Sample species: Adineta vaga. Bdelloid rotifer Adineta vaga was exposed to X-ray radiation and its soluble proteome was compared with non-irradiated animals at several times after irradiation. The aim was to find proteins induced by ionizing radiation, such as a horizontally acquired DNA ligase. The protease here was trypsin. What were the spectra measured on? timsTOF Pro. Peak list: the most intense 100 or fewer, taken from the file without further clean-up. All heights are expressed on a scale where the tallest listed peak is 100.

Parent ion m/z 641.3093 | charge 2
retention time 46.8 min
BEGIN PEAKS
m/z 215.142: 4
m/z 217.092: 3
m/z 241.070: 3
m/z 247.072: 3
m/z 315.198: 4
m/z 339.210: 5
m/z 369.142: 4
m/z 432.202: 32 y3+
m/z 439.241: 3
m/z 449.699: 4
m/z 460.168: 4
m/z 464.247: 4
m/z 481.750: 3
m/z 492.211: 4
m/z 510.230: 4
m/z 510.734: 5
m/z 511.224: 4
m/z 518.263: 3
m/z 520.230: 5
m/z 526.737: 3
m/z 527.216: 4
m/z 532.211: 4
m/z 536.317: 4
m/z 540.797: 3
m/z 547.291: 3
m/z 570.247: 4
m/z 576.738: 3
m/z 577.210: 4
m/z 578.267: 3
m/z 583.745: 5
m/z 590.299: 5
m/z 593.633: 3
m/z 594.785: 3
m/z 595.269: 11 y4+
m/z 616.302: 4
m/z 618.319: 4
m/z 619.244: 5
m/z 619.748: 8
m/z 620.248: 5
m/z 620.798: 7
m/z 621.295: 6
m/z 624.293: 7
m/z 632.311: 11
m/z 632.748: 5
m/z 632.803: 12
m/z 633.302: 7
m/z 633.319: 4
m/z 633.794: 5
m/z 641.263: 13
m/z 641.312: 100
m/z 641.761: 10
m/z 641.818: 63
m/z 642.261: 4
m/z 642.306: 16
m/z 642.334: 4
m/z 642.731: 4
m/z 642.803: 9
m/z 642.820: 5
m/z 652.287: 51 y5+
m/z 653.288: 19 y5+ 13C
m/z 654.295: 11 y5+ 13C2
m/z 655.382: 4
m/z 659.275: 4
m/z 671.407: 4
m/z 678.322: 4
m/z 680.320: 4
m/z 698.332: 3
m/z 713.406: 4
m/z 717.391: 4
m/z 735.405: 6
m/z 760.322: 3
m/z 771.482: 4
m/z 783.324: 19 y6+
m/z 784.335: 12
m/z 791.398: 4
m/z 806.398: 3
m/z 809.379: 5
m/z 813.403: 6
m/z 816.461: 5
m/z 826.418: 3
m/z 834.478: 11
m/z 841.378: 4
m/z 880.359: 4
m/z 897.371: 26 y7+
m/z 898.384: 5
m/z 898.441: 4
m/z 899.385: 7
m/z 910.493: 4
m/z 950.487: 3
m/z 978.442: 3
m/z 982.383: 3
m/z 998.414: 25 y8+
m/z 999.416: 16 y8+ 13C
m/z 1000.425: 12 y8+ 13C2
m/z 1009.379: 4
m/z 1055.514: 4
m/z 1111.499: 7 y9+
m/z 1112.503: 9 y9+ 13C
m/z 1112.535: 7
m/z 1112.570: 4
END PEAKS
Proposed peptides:
1. GILTNMGYPC(cam)R, 0.99
Modifications: carbamidomethylation on C10
Elemental formula: C54H88N16O16S2
Monoisotopic mass: 1280.6006 Da
Error: +2.7 ppm
Share of listed intensity explained: 29%
Bond coverage: 7 of 10
Neutral mass: 1280.604 Da
Order taken from the database: G1-I2, P9-R11